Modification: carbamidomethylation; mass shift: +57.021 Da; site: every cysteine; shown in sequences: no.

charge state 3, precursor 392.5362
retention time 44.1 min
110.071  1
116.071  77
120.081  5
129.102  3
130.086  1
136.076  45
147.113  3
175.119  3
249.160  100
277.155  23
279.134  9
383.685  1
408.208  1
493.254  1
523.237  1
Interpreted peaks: nothing assigned
Sequence: no confident match
Observed mass: 1174.587 Da

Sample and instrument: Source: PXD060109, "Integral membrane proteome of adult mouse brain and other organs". The sample was taken from Mus musculus. Peptides were produced with trypsin as the protease.